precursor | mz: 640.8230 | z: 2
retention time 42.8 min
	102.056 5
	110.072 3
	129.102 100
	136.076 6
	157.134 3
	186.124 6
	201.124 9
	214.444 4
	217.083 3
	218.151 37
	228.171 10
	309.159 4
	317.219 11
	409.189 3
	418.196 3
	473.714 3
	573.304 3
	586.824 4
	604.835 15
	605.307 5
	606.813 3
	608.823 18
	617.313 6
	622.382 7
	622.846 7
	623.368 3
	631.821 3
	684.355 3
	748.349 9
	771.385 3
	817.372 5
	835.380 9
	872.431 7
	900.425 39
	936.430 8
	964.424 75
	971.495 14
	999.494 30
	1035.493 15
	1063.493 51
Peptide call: RLM[+15.9949]EAMSEVKA
Probability: 0.99
Also possible: -
Formula: C52H93N15O18S2
Theoretical neutral mass: 1279.6264 Da
Precursor mass error: +3.9 ppm
Explained intensity: 66%
Cleavages seen: 5 of 10
Protein's organism: Homo sapiens
Measured neutral mass: 1279.631 Da
Fragment ions:
	102.056 5 (imm. E)
	110.072 3 (?)
	129.102 100 (?)
	136.076 6 (?)
	157.134 3 (?)
	186.124 6 (?)
	201.124 9 (y2-NH3)
	214.444 4 (?)
	217.083 3 (internal SE)
	218.151 37 (y2)
	228.171 10 (internal VK)
	309.159 4 (b5++)
	317.219 11 (y3)
	409.189 3 (b7-H2O++)
	418.196 3 (b7++)
	473.714 3 (b8-H2O++)
	573.304 3 (?)
	586.824 4 (?)
	604.835 15 (?)
	605.307 5 (?)
	606.813 3 (?)
	608.823 18 (parent-CH4SO++)
	617.313 6 (b5)
	622.382 7 (?)
	622.846 7 (?)
	623.368 3 (?)
	631.821 3 (parent-H2O++)
	684.355 3 (b6-CH4SO)
	748.349 9 (b6)
	771.385 3 (b7-CH4SO)
	817.372 5 (b7-H2O)
	835.380 9 (b7)
	872.431 7 (?)
	900.425 39 (b8-CH4SO)
	936.430 8 (a8)
	964.424 75 (b8)
	971.495 14 (?)
	999.494 30 (b9-CH4SO)
	1035.493 15 (a9)
	1063.493 51 (b9)

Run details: Organism of origin: Homo sapiens. The study maps the MHC class I immunopeptidome of human melanoma to identify tumor antigens for immunotherapy. HLA class I-bound peptides were immunopurified and sequenced by LC-MS/MS, and the peptides were identified against sample-specific databases built from RNA-sequencing. The deposited runs come from several melanoma samples (cell lines or tumor tissues), each injected once or twice, with no treatment groups. Conditions of this sample: extract: MHC class I immunoprecipitated peptides. Protease treatment was omitted before the peptides were measured. The data come from orbitrap.